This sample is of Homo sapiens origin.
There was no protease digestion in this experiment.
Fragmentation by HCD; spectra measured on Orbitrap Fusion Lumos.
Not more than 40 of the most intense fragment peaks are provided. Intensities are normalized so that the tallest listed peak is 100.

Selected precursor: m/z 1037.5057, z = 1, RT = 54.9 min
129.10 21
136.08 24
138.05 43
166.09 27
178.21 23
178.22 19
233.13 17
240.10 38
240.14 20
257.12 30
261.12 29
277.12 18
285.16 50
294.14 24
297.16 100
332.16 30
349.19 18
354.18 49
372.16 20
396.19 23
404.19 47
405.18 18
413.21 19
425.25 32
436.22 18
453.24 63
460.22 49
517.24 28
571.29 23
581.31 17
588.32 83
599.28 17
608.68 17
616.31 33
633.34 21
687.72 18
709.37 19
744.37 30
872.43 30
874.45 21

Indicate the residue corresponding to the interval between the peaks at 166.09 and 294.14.
The gap equals 128.05 and corresponds to glutamine (Q), which has a residue mass of 128.06.

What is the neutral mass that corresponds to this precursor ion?
Neutral mass = 1 × (m/z − 1.00728) = 1036.498 Da.

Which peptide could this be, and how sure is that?
YPAQGVQQF 99%

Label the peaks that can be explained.
136.08,Imm-Y
166.09,y1
233.13,a2
257.12,internal-AQG
261.12,b2
285.16,internal-QGV
294.14,y2
297.16,internal-PAQ
332.16,b3
354.18,internal-PAQG
404.19,y3-H2O
413.21,internal-QGVQ
453.24,internal-PAQGV
460.22,b4
517.24,b5
581.31,internal-PAQGVQ
588.32,a6
599.28,b6-NH3
616.31,b6
744.37,b7
872.43,b8
874.45,y8

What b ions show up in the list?
b2, b3, b4, b5, b6, b7 and b8.

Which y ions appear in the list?
y1, y2 and y8.

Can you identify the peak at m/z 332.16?
The m/z 332.16 peak is b3, meaning the first 3 residues (YPA), charge 1+.

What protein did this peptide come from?
Eukaryotic translation initiation factor 4 gamma 1 (EIF4G1, Q04637), residues 146 to 154.